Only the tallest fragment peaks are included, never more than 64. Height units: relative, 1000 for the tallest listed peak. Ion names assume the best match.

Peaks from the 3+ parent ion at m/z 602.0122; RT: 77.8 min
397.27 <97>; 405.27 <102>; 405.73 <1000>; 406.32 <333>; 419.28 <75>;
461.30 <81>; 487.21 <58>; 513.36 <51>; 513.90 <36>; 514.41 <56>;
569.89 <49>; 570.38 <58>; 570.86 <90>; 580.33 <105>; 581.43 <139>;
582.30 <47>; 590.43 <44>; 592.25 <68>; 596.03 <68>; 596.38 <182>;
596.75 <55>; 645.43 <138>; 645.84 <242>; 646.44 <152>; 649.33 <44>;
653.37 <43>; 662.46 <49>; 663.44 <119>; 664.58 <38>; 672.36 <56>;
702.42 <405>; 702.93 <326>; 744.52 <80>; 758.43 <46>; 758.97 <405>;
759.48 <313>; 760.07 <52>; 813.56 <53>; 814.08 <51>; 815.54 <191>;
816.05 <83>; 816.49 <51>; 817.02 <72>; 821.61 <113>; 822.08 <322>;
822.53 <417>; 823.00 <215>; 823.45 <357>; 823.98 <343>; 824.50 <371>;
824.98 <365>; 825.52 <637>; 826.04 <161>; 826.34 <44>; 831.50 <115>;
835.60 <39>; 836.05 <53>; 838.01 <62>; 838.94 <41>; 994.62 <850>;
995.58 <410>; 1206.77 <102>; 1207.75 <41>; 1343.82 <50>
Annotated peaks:
y4 514.41
y5 645.43
y6 744.52
y7 831.50
y8 994.62
y10 1206.77
y11 1343.82
y11++ 672.36
b1 461.30
b4++ 405.73
b8++ 645.84
b9++ 702.42
b10++ 758.97
b11++ 815.54
y7-H2O 813.56
y11-H2O++ 663.44
b2-NH3 581.43
a2 570.38
b7++ or b2-H2O 580.33
p-H2O+++ 596.38
b2-NH3 iso1 582.30
y8 iso1 995.58
y10 iso1 1207.75
Putative IDs:
1. (tmtpro)-RHPDYSVMLLLR (0.99)
Modified residues: a TMTpro tag on the N-terminus | Elemental formula: C75[13C]7H135N21[15N]2O20S | Monoisotopic mass: 1803.0150 Da | Precursor error: -0.1 ppm | Share of listed intensity explained: 45% | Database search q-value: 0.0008 | Order not shown by the fragments: P3-D4

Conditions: The sample was sourced from Macaca mulatta. Sample details: run type: fraction series; material: seminal fluid; mixed conditions: pre-THC, moderate THC, heavy THC and post-discontinuation samples plus pooled reference. Protease used: trypsin. For these measurements the instrument was Orbitrap Fusion. The fragment scans are low resolution (about ±0.5 m/z).